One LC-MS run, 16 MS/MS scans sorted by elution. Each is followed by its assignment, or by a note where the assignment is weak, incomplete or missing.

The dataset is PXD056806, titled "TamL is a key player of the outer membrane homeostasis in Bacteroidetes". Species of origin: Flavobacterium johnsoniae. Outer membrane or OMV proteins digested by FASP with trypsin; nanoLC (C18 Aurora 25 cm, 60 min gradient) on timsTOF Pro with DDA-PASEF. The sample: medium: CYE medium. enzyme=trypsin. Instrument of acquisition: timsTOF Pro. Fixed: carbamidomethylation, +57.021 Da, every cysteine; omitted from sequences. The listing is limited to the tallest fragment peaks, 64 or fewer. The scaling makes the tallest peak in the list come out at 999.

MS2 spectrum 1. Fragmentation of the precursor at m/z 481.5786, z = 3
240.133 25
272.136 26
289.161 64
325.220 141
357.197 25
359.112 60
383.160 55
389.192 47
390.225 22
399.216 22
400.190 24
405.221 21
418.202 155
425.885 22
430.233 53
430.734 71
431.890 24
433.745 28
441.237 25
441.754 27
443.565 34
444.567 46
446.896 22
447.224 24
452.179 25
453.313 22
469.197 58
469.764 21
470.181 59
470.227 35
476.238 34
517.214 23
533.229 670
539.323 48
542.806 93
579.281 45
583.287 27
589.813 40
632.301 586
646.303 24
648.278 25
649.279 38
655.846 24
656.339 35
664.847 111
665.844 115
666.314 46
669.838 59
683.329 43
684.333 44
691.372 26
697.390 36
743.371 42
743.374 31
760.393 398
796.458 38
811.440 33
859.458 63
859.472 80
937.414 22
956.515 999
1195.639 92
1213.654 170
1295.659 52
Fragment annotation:
* 289.16 = y2
* 418.20 = y3
* 533.23 = y4
* 632.30 = y5
* 760.39 = y6
* 859.46 = y7
* 430.23 = y7^2
* 956.52 = y8
* 542.81 = y9^2
* 1213.65 = y10
* 405.22 = y10^3
* 664.85 = y11^2
* 443.57 = y11^3
* 683.33 = b6
* 811.44 = b7
* 272.14 = y2-NH3
* 400.19 = y3-H2O
* 743.37 = y6-NH3
* 469.76 = y8-H2O^2
* 1195.64 = y10-H2O
* 655.85 = y11-H2O^2
* 656.34 = y11-NH3^2
* 469.20 = b4-H2O
* 470.18 = b4-NH3
* 666.31 = b6-NH3
* 325.22 = KPV internal
* 453.31 = KPVK internal
* 470.23 = DEKP internal
Candidate: NDEKPVKVDENR
Chance of being right: 99%
Formula: C59H99N19O23
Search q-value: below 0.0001
Source protein: Biopolymer transporter ExbD (Fjoh_0491, A5FMP2)

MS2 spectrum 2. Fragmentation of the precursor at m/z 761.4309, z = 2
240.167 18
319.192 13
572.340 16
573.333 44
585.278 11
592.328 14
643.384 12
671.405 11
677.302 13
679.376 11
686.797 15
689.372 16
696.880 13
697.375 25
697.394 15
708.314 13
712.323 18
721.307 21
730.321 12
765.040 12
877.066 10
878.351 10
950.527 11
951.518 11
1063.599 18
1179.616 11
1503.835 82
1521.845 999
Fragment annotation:
* 319.19 = y3
* 592.33 = y6
* 950.53 = y10
* 1063.60 = y11
* 697.38 = y14^2
* 572.34 = b5
* 240.17 = b2-NH3
* 679.38 = b14-H2O^2
* 1521.85 = prec
Candidate: KKSDITGSISSVTAK
Chance of being right: 90%
Formula: C64H116N18O24
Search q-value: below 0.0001
Source protein: SusC-like TonB-dependent receptor (Fjoh_4194, A5FC74)

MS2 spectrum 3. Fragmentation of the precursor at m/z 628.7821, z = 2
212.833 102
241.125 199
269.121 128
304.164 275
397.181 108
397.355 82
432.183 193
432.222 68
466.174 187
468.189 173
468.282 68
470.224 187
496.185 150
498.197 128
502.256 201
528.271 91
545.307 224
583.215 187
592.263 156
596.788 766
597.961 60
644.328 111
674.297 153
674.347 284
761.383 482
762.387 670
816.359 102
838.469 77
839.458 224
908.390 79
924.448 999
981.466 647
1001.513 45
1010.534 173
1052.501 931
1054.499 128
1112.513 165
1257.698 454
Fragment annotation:
* 304.16 = y2
* 432.22 = y3
* 545.31 = y4
* 674.35 = y5
* 761.38 = y6
* 924.45 = y7
* 981.47 = y8
* 1052.50 = y9
* 496.19 = b5
* 583.22 = b6
* 528.27 = y4-NH3
* 468.19 = a5
* 596.79 = prec-CH4SO^2
Candidate: GM[Oxidation]AGYSELQER
Chance of being right: 99%
Formula: C51H81N15O20S
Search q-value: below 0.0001

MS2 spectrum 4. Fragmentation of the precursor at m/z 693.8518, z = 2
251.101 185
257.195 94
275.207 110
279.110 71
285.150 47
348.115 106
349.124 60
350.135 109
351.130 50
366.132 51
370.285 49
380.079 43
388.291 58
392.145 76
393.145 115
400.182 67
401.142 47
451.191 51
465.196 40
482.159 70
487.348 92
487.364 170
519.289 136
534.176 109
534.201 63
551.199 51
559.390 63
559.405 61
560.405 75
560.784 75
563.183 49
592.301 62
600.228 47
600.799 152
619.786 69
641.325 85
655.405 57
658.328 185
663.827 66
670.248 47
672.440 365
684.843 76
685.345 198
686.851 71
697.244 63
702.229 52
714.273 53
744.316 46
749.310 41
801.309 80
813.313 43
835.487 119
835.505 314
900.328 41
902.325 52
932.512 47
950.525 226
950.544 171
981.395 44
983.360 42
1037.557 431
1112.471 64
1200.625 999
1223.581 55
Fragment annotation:
* 275.21 = y2
* 388.29 = y3
* 487.36 = y4
* 672.44 = y6
* 835.51 = y7
* 950.53 = y8
* 1037.56 = y9
* 519.29 = y9^2
* 1200.63 = y10
* 658.33 = y11^2
* 350.14 = b3
* 900.33 = b8
* 1112.47 = b10
* 257.20 = y2-H2O
* 655.41 = y6-NH3
* 932.51 = y8-H2O
* 592.30 = y10-NH3^2
* 534.18 = b5-H2O
* 697.24 = b6-H2O
* 981.40 = b9-H2O
* 684.84 = prec-H2O^2
* 685.35 = prec-NH3^2
* 251.10 = YS internal
* 348.12 = DYS-H2O internal
* 366.13 = DYS internal
Candidate: ADYSDYNAVIKK
Chance of being right: 99%
Formula: C62H95N15O21
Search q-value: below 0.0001
Source protein: Uncharacterized protein (BKM63_12615, A0A1J7BRP7)

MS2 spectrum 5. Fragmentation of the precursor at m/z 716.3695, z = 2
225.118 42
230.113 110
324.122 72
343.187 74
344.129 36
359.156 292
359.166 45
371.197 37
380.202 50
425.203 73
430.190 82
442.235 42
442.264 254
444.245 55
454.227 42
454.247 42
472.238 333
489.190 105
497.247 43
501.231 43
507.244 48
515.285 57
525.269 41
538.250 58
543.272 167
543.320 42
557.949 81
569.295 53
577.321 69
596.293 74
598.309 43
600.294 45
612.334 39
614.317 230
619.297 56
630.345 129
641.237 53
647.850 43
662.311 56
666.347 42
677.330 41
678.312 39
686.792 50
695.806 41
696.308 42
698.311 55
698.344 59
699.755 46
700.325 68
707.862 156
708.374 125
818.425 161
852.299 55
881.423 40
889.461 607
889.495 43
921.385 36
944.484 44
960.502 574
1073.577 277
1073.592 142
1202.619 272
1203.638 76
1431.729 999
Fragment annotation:
* 960.50 = y8
* 1073.58 = y9
* 359.16 = b3
* 472.24 = b4
* 454.23 = b4-H2O
* 444.25 = a4
* 707.86 = prec-NH3^2
* 1431.73 = prec
Candidate: KDDINQLMNNVK
Chance of being right: 60%
Competing matches: other, probability 40%

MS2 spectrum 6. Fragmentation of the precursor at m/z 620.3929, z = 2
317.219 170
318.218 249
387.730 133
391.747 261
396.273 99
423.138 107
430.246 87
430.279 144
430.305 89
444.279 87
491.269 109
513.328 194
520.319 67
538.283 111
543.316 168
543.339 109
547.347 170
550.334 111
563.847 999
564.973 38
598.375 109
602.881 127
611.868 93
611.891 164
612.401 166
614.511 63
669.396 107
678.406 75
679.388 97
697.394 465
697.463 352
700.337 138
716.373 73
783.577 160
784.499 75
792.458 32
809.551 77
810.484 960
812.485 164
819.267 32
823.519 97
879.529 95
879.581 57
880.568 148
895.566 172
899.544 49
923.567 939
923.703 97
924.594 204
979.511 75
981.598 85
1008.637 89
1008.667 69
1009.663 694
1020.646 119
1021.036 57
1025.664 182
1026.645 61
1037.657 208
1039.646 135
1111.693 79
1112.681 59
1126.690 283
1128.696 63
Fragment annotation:
* 317.22 = y3
* 430.31 = y4
* 1126.69 = y10
* 563.85 = y10^2
* 810.48 = b7
* 923.57 = b8
* 547.35 = b10^2
* 550.33 = b5-H2O
* 611.89 = prec-NH3^2
Candidate: LVQARNKIIGK
Chance of being right: 65%
Competing matches: other, probability 35%

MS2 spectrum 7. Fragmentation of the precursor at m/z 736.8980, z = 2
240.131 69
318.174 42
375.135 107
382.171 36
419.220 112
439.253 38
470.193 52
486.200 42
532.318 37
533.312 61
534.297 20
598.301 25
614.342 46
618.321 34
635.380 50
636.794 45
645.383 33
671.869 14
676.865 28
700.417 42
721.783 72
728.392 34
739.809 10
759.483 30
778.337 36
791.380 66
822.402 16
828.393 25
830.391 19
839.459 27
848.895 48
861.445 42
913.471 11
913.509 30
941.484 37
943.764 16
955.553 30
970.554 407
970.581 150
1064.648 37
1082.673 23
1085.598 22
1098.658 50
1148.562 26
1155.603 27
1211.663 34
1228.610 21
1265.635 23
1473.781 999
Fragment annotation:
* 318.17 = y3
* 419.22 = y4
* 532.32 = y5
* 645.38 = y6
* 970.55 = y9
* 1098.66 = y10
* 614.34 = y11^2
* 375.14 = b3
* 828.39 = b7
* 941.48 = b8
* 1155.60 = b10
* 486.20 = b4-NH3
* 728.39 = prec-NH3^2
* 439.25 = PDLI internal
Candidate: MNEKPDLIITNGK
Chance of being right: 90%
Formula: C63H109N17O21S
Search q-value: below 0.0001
Source protein: Uncharacterized protein (Fjoh_0998, A5FL81)

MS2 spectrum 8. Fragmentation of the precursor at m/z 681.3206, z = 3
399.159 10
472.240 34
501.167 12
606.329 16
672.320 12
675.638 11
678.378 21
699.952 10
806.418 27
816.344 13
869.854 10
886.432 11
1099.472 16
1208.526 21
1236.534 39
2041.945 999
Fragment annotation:
* 606.33 = y5
* 806.42 = y7
* 472.24 = y8^2
* 816.34 = b7
* 1099.47 = b9
* 1236.53 = b10
* 675.64 = prec-NH3^3
* 2041.95 = prec
Candidate: DRNDEVSPWHEAFVNAR
Chance of being right: 90%
Formula: C88H128N28O29
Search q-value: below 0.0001
Source protein: Phosphoribosylformylglycinamidine synthase (purL, A0A1J7BM76)

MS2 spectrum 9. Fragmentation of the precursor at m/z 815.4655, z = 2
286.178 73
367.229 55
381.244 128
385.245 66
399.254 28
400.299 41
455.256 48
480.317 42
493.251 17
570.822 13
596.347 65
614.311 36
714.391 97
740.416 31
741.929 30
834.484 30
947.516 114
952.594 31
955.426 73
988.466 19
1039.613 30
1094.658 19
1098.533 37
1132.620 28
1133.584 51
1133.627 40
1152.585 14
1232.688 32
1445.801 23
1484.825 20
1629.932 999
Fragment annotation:
* 947.52 = y8
* 1132.62 = y10
* 1445.80 = y13
* 286.18 = b3
* 399.25 = b4
* 1039.61 = b10
* 714.39 = y13-H2O^2
* 381.24 = b4-H2O
* 480.32 = b5-H2O
* 455.26 = b9-NH3^2
* 1629.93 = prec
* 385.25 = ATIV internal
Candidate: LATIVNADKIVVMDK
Chance of being right: 90%
Formula: C72H128N18O22S
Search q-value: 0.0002

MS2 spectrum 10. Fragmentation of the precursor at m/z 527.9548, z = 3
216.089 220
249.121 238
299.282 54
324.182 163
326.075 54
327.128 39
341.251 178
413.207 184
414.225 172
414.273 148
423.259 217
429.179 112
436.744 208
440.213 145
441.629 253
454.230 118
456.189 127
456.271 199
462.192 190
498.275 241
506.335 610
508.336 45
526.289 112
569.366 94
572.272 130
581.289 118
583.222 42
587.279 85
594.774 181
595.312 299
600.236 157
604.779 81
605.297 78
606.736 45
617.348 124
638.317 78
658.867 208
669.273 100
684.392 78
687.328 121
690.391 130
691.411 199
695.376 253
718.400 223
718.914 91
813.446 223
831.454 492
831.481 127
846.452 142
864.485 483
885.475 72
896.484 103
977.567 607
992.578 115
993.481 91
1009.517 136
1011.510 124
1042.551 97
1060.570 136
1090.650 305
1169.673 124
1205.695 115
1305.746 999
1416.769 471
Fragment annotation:
* 506.34 = y4
* 864.49 = y7
* 977.57 = y8
* 1090.65 = y9
* 1305.75 = y11
* 605.30 = b5
* 1416.77 = y12-H2O
* 587.28 = b5-H2O
* 249.12 = a2
Candidate: FETNLLDDKVLFK
Chance of being right: 90%
Formula: C74H116N16O22
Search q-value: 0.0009
Source protein: Glutamate--tRNA ligase (gltX, A5FL73)

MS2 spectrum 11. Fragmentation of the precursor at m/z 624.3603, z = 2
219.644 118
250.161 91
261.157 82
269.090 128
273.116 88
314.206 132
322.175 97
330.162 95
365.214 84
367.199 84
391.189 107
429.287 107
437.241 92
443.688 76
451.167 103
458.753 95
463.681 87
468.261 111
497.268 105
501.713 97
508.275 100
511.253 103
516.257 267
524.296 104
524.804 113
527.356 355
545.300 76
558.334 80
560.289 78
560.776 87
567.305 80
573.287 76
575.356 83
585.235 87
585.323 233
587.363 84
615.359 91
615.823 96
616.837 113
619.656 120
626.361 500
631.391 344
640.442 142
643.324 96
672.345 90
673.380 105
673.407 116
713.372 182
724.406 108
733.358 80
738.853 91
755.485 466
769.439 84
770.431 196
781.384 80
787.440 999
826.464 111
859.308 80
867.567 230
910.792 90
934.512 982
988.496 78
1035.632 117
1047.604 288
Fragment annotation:
* 673.41 = y6
* 787.44 = y7
* 934.51 = y8
* 1047.60 = y9
* 524.30 = y9^2
* 314.21 = b3
* 769.44 = y7-H2O
* 770.43 = y7-NH3
* 458.75 = y8-H2O^2
* 615.36 = prec-H2O^2
Candidate: SLLFNSANLIR
Chance of being right: 90%
Formula: C56H94N16O16
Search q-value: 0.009
Source protein: Uncharacterized protein (Fjoh_3030, A5FFH0)

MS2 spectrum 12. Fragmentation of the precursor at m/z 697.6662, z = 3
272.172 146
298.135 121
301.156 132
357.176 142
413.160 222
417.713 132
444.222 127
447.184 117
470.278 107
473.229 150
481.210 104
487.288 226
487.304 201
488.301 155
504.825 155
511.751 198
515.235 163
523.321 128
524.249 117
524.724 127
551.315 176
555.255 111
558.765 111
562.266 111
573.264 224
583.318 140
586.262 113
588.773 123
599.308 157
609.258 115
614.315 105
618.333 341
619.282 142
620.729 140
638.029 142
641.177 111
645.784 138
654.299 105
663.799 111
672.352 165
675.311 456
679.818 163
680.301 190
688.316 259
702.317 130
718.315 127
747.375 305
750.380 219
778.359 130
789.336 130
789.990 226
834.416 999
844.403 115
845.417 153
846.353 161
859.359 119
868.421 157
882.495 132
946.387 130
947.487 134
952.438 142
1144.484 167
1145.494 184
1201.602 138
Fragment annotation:
* 487.30 = y4
* 618.33 = y5
* 747.38 = y6
* 834.42 = y7
* 417.71 = y7^2
* 947.49 = y8
* 357.18 = b4
* 1144.48 = b11
* 470.28 = y4-NH3
* 301.16 = y5-NH3^2
* 558.77 = y10-NH3^2
* 952.44 = y17-NH3^2
* 444.22 = MAQI internal
* 1145.49 = b11 isotope
Candidate: AVADLQNDMGELSEMAQIR
Chance of being right: 90%
Formula: C85H143N25O32S2
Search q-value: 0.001

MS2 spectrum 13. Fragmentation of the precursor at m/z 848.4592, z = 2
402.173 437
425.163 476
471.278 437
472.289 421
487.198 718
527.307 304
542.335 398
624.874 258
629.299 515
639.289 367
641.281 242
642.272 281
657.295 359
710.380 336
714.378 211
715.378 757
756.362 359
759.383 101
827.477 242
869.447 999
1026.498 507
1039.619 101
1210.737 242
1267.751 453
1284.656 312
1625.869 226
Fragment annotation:
* 542.34 = y5
* 714.38 = y7
* 827.48 = y8
* 1039.62 = y10
* 487.20 = b5
* 657.30 = b7
* 756.36 = b8
* 869.45 = b9
* 624.87 = y13-H2O^2
* 639.29 = b7-H2O
Candidate: AGDWGGLVILGDAPINK
Chance of being right: 90%
Formula: C77H122N20O23
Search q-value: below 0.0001
Source protein: T9SS C-terminal target domain-containing protein (SAMN05444388_104392, A0A1M5N246)

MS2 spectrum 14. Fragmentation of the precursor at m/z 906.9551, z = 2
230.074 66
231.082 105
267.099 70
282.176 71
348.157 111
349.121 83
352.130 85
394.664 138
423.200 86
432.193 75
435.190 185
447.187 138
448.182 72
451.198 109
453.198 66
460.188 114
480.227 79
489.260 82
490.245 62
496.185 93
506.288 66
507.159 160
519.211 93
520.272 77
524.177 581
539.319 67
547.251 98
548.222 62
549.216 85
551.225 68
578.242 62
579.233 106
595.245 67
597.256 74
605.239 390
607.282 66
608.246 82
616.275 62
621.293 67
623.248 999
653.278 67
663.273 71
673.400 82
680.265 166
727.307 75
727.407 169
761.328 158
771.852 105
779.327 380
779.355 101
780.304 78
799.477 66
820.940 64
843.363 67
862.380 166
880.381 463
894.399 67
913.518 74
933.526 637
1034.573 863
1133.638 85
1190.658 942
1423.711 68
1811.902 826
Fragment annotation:
* 933.53 = y8
* 1034.57 = y9
* 1133.64 = y10
* 1190.66 = y11
* 820.94 = y15^2
* 230.07 = b3
* 524.18 = b5
* 623.25 = b6
* 680.27 = b7
* 779.33 = b8
* 880.38 = b9
* 605.24 = b6-H2O
* 761.33 = b8-H2O
* 862.38 = b9-H2O
* 496.19 = a5
* 352.13 = GMY internal
* 451.20 = GMYV internal
Candidate: GDGMYVGVTPALFINMK
Chance of being right: 90%
Formula: C82H129N19O23S2
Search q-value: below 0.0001
Source protein: Outer membrane protein beta-barrel domain-containing protein (SAMN05444388_101417, O30488)

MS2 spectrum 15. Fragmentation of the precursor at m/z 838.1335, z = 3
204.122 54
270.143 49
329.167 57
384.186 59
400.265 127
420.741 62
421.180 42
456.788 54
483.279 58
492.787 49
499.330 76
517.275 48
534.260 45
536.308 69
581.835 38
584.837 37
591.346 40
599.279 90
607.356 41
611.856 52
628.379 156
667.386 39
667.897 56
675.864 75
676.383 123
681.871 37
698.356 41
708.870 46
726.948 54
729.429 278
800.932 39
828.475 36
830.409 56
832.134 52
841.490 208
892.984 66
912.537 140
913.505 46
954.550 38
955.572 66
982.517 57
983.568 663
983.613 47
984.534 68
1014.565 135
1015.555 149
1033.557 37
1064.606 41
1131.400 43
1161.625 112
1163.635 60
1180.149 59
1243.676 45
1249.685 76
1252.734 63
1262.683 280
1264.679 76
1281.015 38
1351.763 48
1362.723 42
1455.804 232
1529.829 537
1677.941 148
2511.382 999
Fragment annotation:
* 400.27 = y3
* 499.33 = y4
* 628.38 = y5
* 729.43 = y6
* 1014.57 = y9
* 1161.63 = y10
* 1262.68 = y11
* 1529.83 = y14
* 800.93 = y15^2
* 892.98 = y17^2
* 1064.61 = y20^2
* 841.49 = b7
* 912.54 = b8
* 983.57 = b9
* 1351.76 = b13
* 676.38 = b13^2
* 483.28 = b9-H2O^2
* 667.39 = b13-H2O^2
* 955.57 = a9
* 832.13 = prec-H2O^3
Candidate: RLDFPVLAAPAVTFGDITEVPKR
Chance of being right: 99%
Formula: C116H186N30O32
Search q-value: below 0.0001
Source protein: RagB/SusD domain protein (Fjoh_0404, A5FMX2)

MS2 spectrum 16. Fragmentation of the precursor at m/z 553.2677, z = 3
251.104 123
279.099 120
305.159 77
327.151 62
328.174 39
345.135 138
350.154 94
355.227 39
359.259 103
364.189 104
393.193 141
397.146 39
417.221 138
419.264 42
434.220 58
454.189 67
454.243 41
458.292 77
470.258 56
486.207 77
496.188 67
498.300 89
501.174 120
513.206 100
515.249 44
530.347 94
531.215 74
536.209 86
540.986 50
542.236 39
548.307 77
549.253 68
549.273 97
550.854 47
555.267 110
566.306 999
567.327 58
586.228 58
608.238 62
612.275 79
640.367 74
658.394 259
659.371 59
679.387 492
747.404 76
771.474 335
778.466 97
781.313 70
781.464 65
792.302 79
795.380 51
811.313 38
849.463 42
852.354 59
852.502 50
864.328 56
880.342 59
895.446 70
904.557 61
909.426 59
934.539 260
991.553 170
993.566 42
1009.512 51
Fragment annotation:
* 566.31 = y4
* 679.39 = y5
* 778.47 = y6
* 279.10 = b2
* 536.21 = b4
* 880.34 = b8
* 305.16 = y2-NH3
* 549.27 = y4-NH3
* 251.10 = a2
Candidate: DYWAASDAVLPFFR
Chance of being right: 90%
Formula: C80H108N18O21
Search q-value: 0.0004
Source protein: TonB-linked outer membrane protein, SusC/RagA family (SAMN05444388_102376, A0A1M5J463)